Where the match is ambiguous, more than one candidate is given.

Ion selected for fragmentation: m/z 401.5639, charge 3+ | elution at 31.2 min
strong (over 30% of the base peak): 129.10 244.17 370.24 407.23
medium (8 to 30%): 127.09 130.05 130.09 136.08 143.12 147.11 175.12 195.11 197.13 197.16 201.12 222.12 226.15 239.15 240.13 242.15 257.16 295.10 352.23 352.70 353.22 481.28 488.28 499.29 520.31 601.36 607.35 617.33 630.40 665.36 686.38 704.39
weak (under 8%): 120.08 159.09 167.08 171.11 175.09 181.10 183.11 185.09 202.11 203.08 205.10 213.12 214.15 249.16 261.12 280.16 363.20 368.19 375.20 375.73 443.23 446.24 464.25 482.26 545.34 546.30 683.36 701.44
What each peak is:
y1	147.11
y2	244.17
y3	407.23
y4	520.31
y5	607.35
y6	704.39
y6^2+	352.70
b2	257.16
b3	370.24
b4	499.29
y1-H2O	129.10
y1-NH3	130.09
y2-H2O	226.15
y6-H2O	686.38
b2-H2O	239.15
b2-NH3	240.13
b2-H2O^2+	120.08
b3-H2O	352.23
b3-NH3	353.22
b4-H2O	481.28
b4-NH3	482.26
b6-H2O	665.36
int PS-H2O	167.08
int SL-H2O	183.11
int PS	185.09
int SL	201.12
int QI-CO	214.15
int QI	242.15
int YP	261.12
immonium Y	136.08
Likeliest peptide: KQIEPSLYPK [very high]
Modifications: none | Calculated mass: 1201.6707 Da | Share of listed intensity explained: 71% | Source protein: RNA polymerase II-associated protein 3 (RPAP3, Q9H6T3) | Residues whose order the peaks leave open: K1-Q2

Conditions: The sample comes from Homo sapiens. Fragmentation mode: HCD.